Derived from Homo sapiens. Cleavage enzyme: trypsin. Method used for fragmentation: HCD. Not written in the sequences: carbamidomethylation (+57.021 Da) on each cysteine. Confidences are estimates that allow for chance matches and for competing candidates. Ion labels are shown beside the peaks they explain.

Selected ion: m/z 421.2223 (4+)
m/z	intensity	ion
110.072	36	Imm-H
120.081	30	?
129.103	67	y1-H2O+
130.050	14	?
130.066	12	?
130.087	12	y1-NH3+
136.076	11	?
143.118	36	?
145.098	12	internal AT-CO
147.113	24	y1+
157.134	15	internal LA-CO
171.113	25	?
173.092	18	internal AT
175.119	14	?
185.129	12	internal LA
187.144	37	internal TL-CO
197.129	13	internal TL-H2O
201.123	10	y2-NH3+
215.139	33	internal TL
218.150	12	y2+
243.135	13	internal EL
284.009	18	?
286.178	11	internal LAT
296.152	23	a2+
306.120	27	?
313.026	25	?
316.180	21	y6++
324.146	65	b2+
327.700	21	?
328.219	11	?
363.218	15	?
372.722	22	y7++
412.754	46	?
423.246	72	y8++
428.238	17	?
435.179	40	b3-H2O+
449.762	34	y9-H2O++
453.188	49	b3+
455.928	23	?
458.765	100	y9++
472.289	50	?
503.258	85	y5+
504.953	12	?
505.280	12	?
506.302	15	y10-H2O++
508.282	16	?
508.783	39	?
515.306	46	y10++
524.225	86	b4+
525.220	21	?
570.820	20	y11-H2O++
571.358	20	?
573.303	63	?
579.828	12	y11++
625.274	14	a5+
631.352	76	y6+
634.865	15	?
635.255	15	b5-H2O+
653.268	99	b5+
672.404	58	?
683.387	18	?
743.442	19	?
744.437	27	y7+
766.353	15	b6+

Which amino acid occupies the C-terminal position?
Lysine, K.

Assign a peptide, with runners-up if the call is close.
HWEAELATLKGNNAK
Est. probability: 99%